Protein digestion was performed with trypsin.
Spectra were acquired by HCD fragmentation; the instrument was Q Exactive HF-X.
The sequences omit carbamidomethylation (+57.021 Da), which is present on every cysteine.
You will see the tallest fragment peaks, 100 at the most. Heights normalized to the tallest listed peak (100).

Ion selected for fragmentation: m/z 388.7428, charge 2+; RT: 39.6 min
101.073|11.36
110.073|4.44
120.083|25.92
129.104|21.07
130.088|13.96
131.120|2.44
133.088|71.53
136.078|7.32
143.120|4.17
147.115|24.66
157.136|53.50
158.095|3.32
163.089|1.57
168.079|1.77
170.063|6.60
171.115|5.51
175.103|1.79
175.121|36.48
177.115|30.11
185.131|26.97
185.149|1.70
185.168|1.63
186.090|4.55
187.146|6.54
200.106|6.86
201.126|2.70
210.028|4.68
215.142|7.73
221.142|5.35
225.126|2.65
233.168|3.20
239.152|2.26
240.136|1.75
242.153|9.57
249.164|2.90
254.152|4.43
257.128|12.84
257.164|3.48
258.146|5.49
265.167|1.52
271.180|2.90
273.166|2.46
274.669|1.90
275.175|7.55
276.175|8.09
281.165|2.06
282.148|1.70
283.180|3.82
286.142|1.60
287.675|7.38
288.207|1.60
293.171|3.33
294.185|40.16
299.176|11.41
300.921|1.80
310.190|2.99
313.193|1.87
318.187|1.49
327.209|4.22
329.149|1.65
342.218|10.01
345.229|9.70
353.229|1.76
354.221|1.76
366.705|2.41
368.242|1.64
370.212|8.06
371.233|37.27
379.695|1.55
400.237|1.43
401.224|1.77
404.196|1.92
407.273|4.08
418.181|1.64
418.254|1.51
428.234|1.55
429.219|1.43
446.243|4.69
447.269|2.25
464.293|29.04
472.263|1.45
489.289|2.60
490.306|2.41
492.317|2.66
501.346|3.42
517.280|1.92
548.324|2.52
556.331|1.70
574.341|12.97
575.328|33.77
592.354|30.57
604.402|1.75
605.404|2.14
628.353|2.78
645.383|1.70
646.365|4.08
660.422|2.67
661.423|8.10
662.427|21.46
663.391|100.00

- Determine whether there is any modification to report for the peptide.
  No.

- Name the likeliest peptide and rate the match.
  IAQGIFK
Chance of being right: 99%

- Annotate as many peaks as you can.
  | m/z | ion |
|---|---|
| 101.073 | imm. Q |
| 120.083 | imm. F |
| 129.104 | y1-H2O |
| 130.088 | y1-NH3 |
| 143.120 | int GI-CO |
| 147.115 | y1 |
| 157.136 | a2 |
| 158.095 | int QG-CO |
| 171.115 | int GI |
| 185.131 | b2 |
| 186.090 | int QG |
| 200.106 | int AQ |
| 257.128 | int AQG |
| 276.175 | y2-H2O |
| 294.185 | y2 |
| 299.176 | int QGI |
| 313.193 | b3 |
| 318.187 | int GIF |
| 342.218 | a4 |
| 370.212 | b4 |
| 407.273 | y3 |
| 446.243 | int QGIF |
| 447.269 | y4-NH3 |
| 464.293 | y4 |
| 575.328 | y5-NH3 |
| 592.354 | y5 |
| 646.365 | y6-NH3 |
| 663.391 | y6 |

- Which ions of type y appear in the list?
  y1, y2, y3, y4, y5 and y6.

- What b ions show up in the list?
  b2, b3 and b4.

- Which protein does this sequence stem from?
  dUTP diphosphatase (dut, A0A1D2K4F2, Brochothrix thermosphacta), residues 123 to 129.

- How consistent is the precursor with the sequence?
  By calculation the m/z is 388.7369, which means an error of +15.2 ppm.